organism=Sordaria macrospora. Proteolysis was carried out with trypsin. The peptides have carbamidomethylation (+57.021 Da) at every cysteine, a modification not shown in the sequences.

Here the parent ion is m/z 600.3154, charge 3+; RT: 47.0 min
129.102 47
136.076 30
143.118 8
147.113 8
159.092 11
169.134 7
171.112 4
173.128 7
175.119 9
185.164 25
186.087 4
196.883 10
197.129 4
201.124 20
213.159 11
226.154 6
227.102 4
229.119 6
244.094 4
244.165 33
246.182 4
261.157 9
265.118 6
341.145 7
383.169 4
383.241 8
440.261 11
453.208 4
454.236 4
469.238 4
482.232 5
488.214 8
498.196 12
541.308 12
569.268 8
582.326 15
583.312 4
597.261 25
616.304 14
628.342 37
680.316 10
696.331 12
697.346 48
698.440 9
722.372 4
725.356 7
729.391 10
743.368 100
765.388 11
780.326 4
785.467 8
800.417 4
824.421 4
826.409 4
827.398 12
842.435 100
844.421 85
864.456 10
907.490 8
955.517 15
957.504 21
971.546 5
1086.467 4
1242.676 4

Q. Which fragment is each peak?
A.
ion	m/z
y1	147.113
y2	246.182
y3	383.241
y4	440.261
y5	541.308
y6	628.342
y7	743.368
y8	842.435
y9	955.517
b2	229.119
b5	583.312
b6	697.346
b7	844.421
b8	957.504
y1-H2O	129.102
y7-H2O	725.356
y8-H2O	824.421
b6-NH3	680.316
b7-H2O	826.409
b7-NH3	827.398
a2	201.124
internal LV-CO	185.164
internal LV	213.159
internal KP	226.154
internal PE	227.102
internal EN	244.094
internal PEN	341.145
internal STGH	383.169
internal KPEN	469.238
internal PENF	488.214

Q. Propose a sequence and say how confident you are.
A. DLKPENFLVDSTGHVK
Chance of being right: 99%

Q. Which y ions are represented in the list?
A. y1, y2, y3, y4, y5, y6, y7, y8 and y9.